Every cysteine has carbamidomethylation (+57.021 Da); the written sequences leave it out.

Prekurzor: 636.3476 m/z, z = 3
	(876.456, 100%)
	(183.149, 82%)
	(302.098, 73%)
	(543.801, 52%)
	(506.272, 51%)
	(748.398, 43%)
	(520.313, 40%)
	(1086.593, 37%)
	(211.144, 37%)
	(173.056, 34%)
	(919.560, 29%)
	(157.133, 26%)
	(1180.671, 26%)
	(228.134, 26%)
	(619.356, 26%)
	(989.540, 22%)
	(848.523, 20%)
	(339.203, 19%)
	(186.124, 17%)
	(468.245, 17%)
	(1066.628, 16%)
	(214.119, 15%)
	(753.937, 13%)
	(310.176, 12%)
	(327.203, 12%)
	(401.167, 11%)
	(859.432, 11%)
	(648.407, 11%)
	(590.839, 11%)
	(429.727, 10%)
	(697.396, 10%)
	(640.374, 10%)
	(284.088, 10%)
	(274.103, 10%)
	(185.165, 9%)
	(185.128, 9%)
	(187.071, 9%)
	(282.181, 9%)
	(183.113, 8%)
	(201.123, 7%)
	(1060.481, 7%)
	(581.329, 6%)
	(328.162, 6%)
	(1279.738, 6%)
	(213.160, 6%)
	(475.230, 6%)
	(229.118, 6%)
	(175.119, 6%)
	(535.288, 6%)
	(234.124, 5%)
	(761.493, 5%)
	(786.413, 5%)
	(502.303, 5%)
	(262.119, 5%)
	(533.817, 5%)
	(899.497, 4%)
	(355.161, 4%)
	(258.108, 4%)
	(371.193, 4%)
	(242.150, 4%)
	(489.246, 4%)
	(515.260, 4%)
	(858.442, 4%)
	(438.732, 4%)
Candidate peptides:
* DGEVLNVNFASIKPLYK: 99%
Mods: none | Elemental formula: C88H139N21O26 | Calculated monoisotopic mass: 1906.0200 Da | Matched intensity: 34% | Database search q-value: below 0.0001 | From protein: Nuclease domain containing protein (EHI_101240, C4M8B5) | Position in protein: 357-373 | Measured neutral mass: 1906.021 Da | Order not fixed by the main ion series: D1-G2, P14-L15, Y16-K17
Fragment annotation:
302.098: b3
520.313: y4
173.056: b2
919.560: y8
1180.671: y10
848.523: y7
1066.628: y9
753.937: y13^2+
310.176: y2
327.203: int VLN
401.167: b4
648.407: y5
590.839: y10^2+
697.396: y12^2+
640.374: y11^2+
284.088: b3-18
274.103: a3
328.162: int NVN
1279.738: y11
475.230: int NVNF
761.493: y6
502.303: y4-18
533.817: y9^2+
Apparently also in the isolation window: ALPIQELPFSR [z=2] - y1 175.119, b2 185.128, b3 282.181, y4 506.272, y5 619.356, y6 748.398, y7 876.456, y8 989.540, y9 1086.593

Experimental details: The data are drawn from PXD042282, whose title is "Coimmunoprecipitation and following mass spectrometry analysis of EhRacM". Sample source (organism): Entamoeba histolytica HM-1:IMSS. Experimental condition: strain: HM-1:IMSS; material: trophozoites; genotype: HA-EhRacM overexpression; treatment: DSP crosslinking; medium: BIS medium; extract: anti-HA co-immunoprecipitation eluate. Digest: trypsin. Recorded on Orbitrap Fusion Lumos.